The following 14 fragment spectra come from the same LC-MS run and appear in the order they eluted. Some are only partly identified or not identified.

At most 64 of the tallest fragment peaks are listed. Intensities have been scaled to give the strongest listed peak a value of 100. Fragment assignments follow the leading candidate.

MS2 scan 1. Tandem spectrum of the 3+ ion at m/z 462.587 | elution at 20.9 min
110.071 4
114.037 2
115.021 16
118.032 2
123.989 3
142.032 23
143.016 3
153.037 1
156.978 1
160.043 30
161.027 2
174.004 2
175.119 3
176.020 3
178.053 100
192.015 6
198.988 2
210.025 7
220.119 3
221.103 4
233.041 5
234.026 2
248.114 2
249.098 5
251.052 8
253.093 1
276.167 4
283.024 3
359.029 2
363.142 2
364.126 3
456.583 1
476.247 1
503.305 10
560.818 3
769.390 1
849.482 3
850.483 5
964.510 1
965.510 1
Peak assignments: [(175.119, "y1"), (276.167, "y2"), (476.247, "y4"), (503.305, "y6^2+"), (560.818, "y7^2+"), (248.114, "b2-H2O"), (249.098, "b2-NH3"), (363.142, "b3-H2O"), (364.126, "b3-NH3"), (964.510, "b6-NH3"), (456.583, "parent-H2O^3+"), (110.071, "Imm-H"), (965.510, "b6-NH3 M+1")]
ID: QHDPK(tmtpro)AETR
Assignment confidence: strong
Close rivals: -

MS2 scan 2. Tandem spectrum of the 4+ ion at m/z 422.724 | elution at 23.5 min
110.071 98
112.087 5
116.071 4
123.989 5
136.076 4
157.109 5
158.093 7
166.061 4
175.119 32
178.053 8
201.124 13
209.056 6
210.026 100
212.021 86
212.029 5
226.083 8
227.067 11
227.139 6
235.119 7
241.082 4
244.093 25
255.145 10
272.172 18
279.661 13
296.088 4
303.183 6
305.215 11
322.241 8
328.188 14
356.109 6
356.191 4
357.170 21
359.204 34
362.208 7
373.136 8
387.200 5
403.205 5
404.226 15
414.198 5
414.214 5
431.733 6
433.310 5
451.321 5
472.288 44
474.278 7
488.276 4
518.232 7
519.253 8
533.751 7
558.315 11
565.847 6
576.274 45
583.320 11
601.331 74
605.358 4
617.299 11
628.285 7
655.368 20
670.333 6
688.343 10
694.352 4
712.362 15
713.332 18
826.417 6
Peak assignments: [(175.119, "y1"), (404.226, "y3"), (519.253, "y4"), (576.274, "y5"), (713.332, "y6"), (357.170, "y6^2+"), (826.417, "y7"), (628.285, "y11^2+"), (605.358, "b3"), (303.183, "b3^2+"), (431.733, "b5^2+"), (488.276, "b6^2+"), (157.109, "y1-H2O"), (158.093, "y1-NH3"), (387.200, "y3-NH3"), (533.751, "y9-NH3^2+"), (373.136, "int DQE"), (110.071, "Imm-H"), (112.087, "Imm-R-NH3"), (305.215, "whole tag")]
ID: K(tmtpro)GDQELHGDQTR
Assignment confidence: weak
Close rivals: (tmtpro)-KGDQELHGDQTR (weak)

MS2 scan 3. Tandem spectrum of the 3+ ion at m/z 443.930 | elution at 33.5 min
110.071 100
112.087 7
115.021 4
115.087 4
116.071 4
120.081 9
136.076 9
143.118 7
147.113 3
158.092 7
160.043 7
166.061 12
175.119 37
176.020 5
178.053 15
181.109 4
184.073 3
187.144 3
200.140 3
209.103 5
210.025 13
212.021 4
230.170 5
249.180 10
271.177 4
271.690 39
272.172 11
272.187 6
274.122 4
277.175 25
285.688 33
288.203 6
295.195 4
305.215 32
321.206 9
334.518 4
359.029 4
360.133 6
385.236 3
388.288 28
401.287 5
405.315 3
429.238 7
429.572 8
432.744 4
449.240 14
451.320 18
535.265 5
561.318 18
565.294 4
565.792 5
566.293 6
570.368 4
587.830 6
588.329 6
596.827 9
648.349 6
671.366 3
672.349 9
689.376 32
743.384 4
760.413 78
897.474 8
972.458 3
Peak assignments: [(175.119, "y1"), (288.203, "y2"), (401.287, "y3"), (561.318, "y4"), (689.376, "y5"), (760.413, "y6"), (897.474, "y7"), (449.240, "y7^2+"), (570.368, "b2"), (285.688, "b2^2+"), (321.206, "b3^2+"), (385.236, "b4^2+"), (158.092, "y1-NH3"), (271.177, "y2-NH3"), (672.349, "y5-NH3"), (743.384, "y6-NH3"), (277.175, "b2-NH3^2+"), (405.315, "a1"), (181.109, "int HA-CO"), (209.103, "int HA"), (274.122, "int C(cam)L"), (360.133, "int AQC(cam)"), (110.071, "Imm-H"), (112.087, "Imm-R-NH3"), (305.215, "whole tag")]
ID: (tmtpro)-KHAQC(cam)LLR
Assignment confidence: moderate
Close rivals: K(tmtpro)HAQC(cam)LLR (very weak)

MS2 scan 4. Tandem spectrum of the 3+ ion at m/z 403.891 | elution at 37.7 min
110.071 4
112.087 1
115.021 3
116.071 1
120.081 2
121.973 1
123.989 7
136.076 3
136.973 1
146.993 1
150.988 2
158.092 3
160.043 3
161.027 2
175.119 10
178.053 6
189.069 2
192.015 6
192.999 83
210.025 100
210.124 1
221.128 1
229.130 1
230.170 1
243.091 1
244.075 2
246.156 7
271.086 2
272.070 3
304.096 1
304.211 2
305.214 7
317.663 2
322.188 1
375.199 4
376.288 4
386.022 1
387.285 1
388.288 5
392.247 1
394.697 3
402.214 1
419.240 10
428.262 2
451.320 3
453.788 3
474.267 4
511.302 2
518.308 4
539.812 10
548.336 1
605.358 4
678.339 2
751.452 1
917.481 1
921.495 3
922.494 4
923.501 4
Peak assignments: [(175.119, "y1"), (246.156, "y2"), (375.199, "y3"), (474.267, "y4"), (453.788, "y5^2+"), (511.302, "y6^2+"), (539.812, "y7^2+"), (189.069, "b2"), (304.096, "b3"), (158.092, "y1-NH3"), (229.130, "y2-NH3"), (112.087, "Imm-R-NH3"), (305.214, "whole tag")]
ID: MGDK(tmtpro)VEAR
Assignment confidence: strong
Close rivals: -

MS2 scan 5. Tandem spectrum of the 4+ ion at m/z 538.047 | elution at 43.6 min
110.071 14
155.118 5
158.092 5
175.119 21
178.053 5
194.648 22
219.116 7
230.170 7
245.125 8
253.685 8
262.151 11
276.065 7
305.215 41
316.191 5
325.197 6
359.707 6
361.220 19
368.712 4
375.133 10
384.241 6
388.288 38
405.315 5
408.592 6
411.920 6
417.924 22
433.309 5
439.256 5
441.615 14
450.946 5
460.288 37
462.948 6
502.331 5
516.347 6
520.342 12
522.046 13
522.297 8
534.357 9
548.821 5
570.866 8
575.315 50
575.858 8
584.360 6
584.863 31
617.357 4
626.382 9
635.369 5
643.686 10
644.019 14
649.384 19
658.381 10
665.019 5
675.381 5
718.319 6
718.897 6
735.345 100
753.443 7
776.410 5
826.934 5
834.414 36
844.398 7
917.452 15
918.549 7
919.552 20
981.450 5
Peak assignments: [(175.119, "y1"), (262.151, "y2"), (361.220, "y3"), (460.288, "y4"), (575.315, "y5"), (735.345, "y6"), (834.414, "y7"), (981.450, "y8"), (433.309, "b1"), (534.357, "b2"), (649.384, "b3"), (325.197, "b3^2+"), (368.712, "b4^2+"), (584.863, "b5^2+"), (658.381, "b6^2+"), (439.256, "b6^3+"), (158.092, "y1-NH3"), (245.125, "y2-NH3"), (718.319, "y6-NH3"), (917.452, "y8-CH4SO"), (516.347, "b2-H2O"), (316.191, "b3-H2O^2+"), (359.707, "b4-H2O^2+"), (575.858, "b5-H2O^2+"), (405.315, "a1"), (522.046, "parent-CH4SO^4+"), (276.065, "int C(cam)D"), (375.133, "int VC(cam)D"), (502.331, "int SK(tmtpro)-H2O"), (520.342, "int SK(tmtpro)"), (617.357, "int DSK(tmtpro)-H2O"), (635.369, "int DSK(tmtpro)"), (305.215, "whole tag"), (522.297, "parent-CH4SO^4+ M+1")]
ID: (tmtpro)-KTDSK(tmtpro)M(ox)VC(cam)DVVSR
Assignment confidence: moderate
Close rivals: K(tmtpro)TDSK(tmtpro)M(ox)VC(cam)DVVSR (very weak)

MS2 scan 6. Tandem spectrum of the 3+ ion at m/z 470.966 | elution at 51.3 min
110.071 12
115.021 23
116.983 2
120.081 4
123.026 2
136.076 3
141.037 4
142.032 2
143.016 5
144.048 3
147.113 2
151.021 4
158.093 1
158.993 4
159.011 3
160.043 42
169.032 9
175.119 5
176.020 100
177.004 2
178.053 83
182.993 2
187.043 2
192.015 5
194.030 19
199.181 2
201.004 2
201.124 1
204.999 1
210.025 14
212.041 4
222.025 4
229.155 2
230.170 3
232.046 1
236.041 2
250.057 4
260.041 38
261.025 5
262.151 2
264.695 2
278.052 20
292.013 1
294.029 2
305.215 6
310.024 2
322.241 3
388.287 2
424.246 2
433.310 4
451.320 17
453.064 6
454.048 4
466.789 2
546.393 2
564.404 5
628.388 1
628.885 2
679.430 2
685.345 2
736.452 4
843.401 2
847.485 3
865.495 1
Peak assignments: [(451.320, "y1"), (564.404, "y2"), (679.430, "y3"), (736.452, "y4"), (865.495, "y5"), (546.393, "b2"), (847.485, "b5"), (424.246, "b5^2+"), (433.310, "y1-H2O"), (264.695, "b2-H2O^2+"), (305.215, "whole tag")]
ID: K(tmtpro)LEGDLK(tmtpro)
Assignment confidence: moderate
Close rivals: (tmtpro)-KLEGDLK(tmtpro) (very weak)

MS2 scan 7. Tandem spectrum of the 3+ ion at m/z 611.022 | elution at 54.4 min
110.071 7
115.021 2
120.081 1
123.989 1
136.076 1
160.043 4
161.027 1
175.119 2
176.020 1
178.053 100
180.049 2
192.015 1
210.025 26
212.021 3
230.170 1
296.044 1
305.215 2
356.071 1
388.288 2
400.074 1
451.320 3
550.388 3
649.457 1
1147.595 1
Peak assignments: [(451.320, "y1"), (550.388, "y2"), (649.457, "y3"), (305.215, "whole tag")]
ID: GTK(tmtpro)SLM(ox)DEVVK(tmtpro)
Assignment confidence: weak
Close rivals: -

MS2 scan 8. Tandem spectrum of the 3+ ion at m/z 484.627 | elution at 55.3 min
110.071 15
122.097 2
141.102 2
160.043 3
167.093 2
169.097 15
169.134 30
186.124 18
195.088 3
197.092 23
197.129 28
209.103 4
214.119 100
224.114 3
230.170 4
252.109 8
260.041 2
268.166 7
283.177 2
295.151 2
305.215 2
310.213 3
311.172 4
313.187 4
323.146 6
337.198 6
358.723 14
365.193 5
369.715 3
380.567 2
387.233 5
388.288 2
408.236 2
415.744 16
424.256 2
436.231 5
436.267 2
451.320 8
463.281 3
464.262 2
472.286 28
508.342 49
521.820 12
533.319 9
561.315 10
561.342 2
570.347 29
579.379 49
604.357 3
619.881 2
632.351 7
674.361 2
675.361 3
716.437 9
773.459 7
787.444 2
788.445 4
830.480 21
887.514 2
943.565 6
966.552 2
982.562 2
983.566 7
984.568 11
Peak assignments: [(451.320, "y1"), (508.342, "y2"), (579.379, "y3"), (716.437, "y4"), (358.723, "y4^2+"), (773.459, "y5"), (387.233, "y5^2+"), (830.480, "y6"), (415.744, "y6^2+"), (943.565, "y7"), (472.286, "y7^2+"), (521.820, "y8^2+"), (570.347, "y9^2+"), (380.567, "y9^3+"), (619.881, "y10^2+"), (214.119, "b2"), (313.187, "b3"), (197.092, "b2-NH3"), (186.124, "a2"), (167.093, "int GH-CO"), (169.134, "int VP-CO"), (195.088, "int GH"), (197.129, "int VP"), (209.103, "int HA"), (252.109, "int GGH"), (310.213, "int PVI"), (311.172, "int NVP"), (323.146, "int GGHA"), (365.193, "int IGGH"), (424.256, "int PVIGG"), (561.315, "int PVIGGH"), (110.071, "Imm-H"), (305.215, "whole tag")]
ID: VNVPVIGGHAGK(tmtpro)
Assignment confidence: very strong
Close rivals: -

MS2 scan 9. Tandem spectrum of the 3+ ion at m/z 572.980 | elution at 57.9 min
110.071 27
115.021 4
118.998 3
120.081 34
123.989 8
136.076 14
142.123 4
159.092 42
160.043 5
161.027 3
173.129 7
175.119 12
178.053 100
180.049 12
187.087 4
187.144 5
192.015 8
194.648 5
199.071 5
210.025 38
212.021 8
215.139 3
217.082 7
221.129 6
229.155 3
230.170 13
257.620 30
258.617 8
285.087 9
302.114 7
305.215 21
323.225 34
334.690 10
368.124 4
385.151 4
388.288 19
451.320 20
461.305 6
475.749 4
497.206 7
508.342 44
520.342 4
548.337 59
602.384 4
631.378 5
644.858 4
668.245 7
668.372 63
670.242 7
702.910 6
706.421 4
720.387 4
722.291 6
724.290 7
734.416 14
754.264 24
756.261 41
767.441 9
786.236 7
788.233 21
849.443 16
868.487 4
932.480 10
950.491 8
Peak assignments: [(451.320, "y1"), (508.342, "y2"), (668.372, "y3"), (334.690, "y3^2+"), (767.441, "y4"), (868.487, "y5"), (548.337, "b2"), (734.416, "b3"), (849.443, "b4"), (950.491, "b5"), (475.749, "b5^2+"), (932.480, "b5-H2O"), (520.342, "a2"), (706.421, "a3"), (159.092, "Imm-W"), (305.215, "whole tag")]
ID: DK(tmtpro)WDTVC(cam)GK(tmtpro)
Assignment confidence: very strong
Close rivals: -

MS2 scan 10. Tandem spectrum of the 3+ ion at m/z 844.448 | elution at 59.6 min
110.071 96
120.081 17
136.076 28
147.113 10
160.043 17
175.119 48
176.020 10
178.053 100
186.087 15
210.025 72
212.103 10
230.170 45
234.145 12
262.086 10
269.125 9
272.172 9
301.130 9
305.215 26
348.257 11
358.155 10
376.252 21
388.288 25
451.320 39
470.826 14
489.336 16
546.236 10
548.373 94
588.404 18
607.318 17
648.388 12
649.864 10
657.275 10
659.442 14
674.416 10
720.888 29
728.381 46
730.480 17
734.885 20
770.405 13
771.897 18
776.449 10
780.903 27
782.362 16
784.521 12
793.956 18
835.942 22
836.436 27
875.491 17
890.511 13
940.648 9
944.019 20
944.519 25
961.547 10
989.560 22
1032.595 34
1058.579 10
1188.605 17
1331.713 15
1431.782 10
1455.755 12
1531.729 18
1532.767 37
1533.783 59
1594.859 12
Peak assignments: [(451.320, "y1"), (940.648, "y3"), (470.826, "y3^2+"), (793.956, "y9^2+"), (875.491, "y10^2+"), (944.019, "y11^2+"), (186.087, "b2"), (546.236, "b5"), (782.362, "b7"), (269.125, "b3-H2O"), (110.071, "Imm-H"), (136.076, "Imm-Y"), (305.215, "whole tag"), (944.519, "y11^2+ M+1")]
ID: GQTC(cam)VVHYTGMLEDGK(tmtpro)K(tmtpro)
Assignment confidence: strong
Close rivals: -

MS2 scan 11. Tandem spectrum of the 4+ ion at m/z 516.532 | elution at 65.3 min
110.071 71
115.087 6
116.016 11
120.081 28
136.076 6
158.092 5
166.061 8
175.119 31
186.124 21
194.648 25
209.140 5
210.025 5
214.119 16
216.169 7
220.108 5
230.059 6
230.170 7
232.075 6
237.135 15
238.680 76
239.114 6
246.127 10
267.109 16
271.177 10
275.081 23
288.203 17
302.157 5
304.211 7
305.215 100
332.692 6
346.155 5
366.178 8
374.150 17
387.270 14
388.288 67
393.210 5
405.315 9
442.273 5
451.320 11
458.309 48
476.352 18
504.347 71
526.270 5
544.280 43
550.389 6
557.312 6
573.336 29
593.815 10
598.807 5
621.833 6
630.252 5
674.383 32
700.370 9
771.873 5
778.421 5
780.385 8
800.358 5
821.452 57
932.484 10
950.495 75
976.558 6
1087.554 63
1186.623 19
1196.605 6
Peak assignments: [(175.119, "y1"), (288.203, "y2"), (387.270, "y3"), (458.309, "y4"), (573.336, "y5"), (674.383, "y6"), (821.452, "y7"), (950.495, "y8"), (1087.554, "y9"), (544.280, "y9^2+"), (1186.623, "y10"), (593.815, "y10^2+"), (700.370, "y12^2+"), (780.385, "y13^2+"), (504.347, "b2"), (332.692, "b3^2+"), (778.421, "b4"), (976.558, "b6"), (557.312, "b7^2+"), (621.833, "b8^2+"), (158.092, "y1-NH3"), (271.177, "y2-NH3"), (932.484, "y8-H2O"), (771.873, "y13-NH3^2+"), (405.315, "a1"), (476.352, "a2"), (186.124, "int NV-CO"), (209.140, "int VH-CO"), (214.119, "int NV"), (232.075, "int AC(cam)"), (237.135, "int VH"), (239.114, "int HE-CO"), (267.109, "int HE"), (275.081, "int C(cam)N"), (366.178, "int VHE"), (374.150, "int C(cam)NV"), (110.071, "Imm-H"), (120.081, "Imm-F"), (305.215, "whole tag")]
ID: (tmtpro)-KAC(cam)NVVHEFTDAVIR
Assignment confidence: weak
Close rivals: K(tmtpro)AC(cam)NVVHEFTDAVIR (weak)

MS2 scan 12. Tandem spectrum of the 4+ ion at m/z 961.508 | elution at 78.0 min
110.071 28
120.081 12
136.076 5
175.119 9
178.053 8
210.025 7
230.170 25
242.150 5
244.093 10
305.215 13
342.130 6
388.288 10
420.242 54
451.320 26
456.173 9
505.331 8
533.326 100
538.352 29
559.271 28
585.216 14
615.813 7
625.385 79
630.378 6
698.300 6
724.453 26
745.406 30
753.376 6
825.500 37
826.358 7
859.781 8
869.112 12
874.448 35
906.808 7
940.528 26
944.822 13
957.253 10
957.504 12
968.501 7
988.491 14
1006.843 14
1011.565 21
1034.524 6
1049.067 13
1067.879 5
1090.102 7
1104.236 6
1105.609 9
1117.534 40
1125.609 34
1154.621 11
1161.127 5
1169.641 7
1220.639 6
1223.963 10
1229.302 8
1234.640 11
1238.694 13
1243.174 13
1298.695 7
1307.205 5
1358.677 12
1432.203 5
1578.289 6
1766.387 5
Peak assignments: [(451.320, "y1"), (538.352, "y2"), (625.385, "y3"), (724.453, "y4"), (825.500, "y5"), (940.528, "y6"), (1011.565, "y7"), (1125.609, "y8"), (1238.694, "y9"), (1049.067, "y13^2+"), (1105.609, "y14^2+"), (1169.641, "y15^2+"), (1243.174, "y16^2+"), (1307.205, "y17^2+"), (1104.236, "y23^3+"), (420.242, "b1"), (533.326, "b2"), (630.378, "b3"), (745.406, "b4"), (874.448, "b5"), (988.491, "b6"), (1117.534, "b7"), (1358.677, "b9"), (1090.102, "b13^2+"), (1154.621, "b14^2+"), (1234.640, "b15^2+"), (869.112, "b16^3+"), (906.808, "b17^3+"), (944.822, "b18^3+"), (968.501, "b19^3+"), (1006.843, "b20^3+"), (1161.127, "y15-NH3^2+"), (1298.695, "y17-NH3^2+"), (505.331, "a2"), (957.253, "parent-NH3^4+"), (242.150, "int LQ"), (244.093, "int EN"), (342.130, "int PN(deam)E"), (456.173, "int PN(deam)EN"), (585.216, "int PN(deam)ENE"), (698.300, "int PN(deam)ENEL"), (110.071, "Imm-H"), (120.081, "Imm-F"), (305.215, "whole tag"), (957.504, "parent-NH3^4+ M+1")]
ID: (tmtpro)-DIPN(deam)ENELQFQIK(tmtpro)EC(cam)HLNADTVSSK(tmtpro)
Assignment confidence: very strong
Close rivals: -

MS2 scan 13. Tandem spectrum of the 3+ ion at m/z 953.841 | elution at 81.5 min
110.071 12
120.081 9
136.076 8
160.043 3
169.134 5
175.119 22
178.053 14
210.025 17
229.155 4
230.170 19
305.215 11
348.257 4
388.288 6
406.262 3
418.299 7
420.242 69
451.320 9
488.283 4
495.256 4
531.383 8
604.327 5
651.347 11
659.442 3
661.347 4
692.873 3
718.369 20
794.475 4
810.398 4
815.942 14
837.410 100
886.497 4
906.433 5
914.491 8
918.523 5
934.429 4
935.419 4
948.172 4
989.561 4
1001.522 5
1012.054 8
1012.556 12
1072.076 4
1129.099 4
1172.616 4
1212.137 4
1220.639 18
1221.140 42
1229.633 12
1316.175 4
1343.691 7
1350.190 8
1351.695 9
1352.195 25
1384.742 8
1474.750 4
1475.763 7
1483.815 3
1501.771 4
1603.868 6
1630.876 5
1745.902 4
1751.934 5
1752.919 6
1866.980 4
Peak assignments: [(175.119, "y1"), (488.283, "y4"), (651.347, "y5"), (837.410, "y7"), (1384.742, "y9"), (692.873, "y9^2+"), (1483.815, "y10"), (1630.876, "y11"), (815.942, "y11^2+"), (1745.902, "y12"), (1220.639, "y20^2+"), (420.242, "b1"), (604.327, "b3"), (661.347, "b4"), (718.369, "b5"), (914.491, "b7"), (1001.522, "b8"), (1229.633, "b10"), (1475.763, "b12"), (1012.054, "b14^2+"), (934.429, "y8-H2O"), (935.419, "y8-NH3"), (886.497, "a7"), (948.172, "parent-NH3^3+"), (495.256, "int PSGGPV"), (794.475, "int DFVK(tmtpro)"), (120.081, "Imm-F"), (136.076, "Imm-Y"), (305.215, "whole tag"), (1012.556, "b14^2+ M+1"), (1221.140, "y20^2+ M+1")]
ID: (tmtpro)-DPSGGPVSLDFVK(tmtpro)N(deam)GEYALER
Assignment confidence: very strong
Close rivals: -

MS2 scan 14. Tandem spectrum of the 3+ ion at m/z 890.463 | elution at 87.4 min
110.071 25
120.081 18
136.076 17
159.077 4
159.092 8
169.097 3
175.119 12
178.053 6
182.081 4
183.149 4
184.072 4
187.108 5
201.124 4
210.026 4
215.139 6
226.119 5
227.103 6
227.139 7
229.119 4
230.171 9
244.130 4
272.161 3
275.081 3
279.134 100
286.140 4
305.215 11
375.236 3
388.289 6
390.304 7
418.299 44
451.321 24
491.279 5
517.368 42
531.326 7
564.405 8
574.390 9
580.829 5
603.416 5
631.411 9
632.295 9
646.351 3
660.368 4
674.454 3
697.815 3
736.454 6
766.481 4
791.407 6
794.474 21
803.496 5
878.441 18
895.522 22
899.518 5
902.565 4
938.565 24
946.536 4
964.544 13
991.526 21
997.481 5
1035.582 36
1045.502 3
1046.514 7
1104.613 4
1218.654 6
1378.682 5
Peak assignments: [(175.119, "y1"), (375.236, "y3"), (531.326, "y5"), (660.368, "y6"), (791.407, "y7"), (878.441, "y8"), (991.526, "y9"), (1104.613, "y10"), (1218.654, "y11"), (1378.682, "y12"), (603.416, "b3"), (674.454, "b4"), (803.496, "b5"), (902.565, "b6"), (580.829, "b8^2+"), (646.351, "b9^2+"), (305.215, "whole tag")]
ID: (tmtpro)-KAVAEVEEMC(cam)NILSMEGVTVR
Assignment confidence: strong
Close rivals: K(tmtpro)AVAEVEEMC(cam)NILSMEGVTVR (very weak)

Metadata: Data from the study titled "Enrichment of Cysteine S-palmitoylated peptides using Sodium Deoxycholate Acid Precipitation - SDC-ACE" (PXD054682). Species listed for the study: Acyrthosiphon pisum and Mus musculus. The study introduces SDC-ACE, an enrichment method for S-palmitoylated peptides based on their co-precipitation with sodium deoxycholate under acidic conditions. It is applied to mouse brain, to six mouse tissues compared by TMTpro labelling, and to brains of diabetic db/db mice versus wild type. The sample: material: tissue membrane protein fraction (pooled TMT mix of six tissues); tmt channels: kidney, heart, brain, liver, brown adipose tissue, white adipose tissue (2 replicates each), tissue mixture; extract: SDC-ACE enriched de-palmitoylated peptides; method: TMTpro labelling, high pH RP fractionation, Orbitrap Exploris 480, HCD; fraction: high pH fraction 04. Protein digestion was performed with trypsin. Precursor fragmentation: HCD.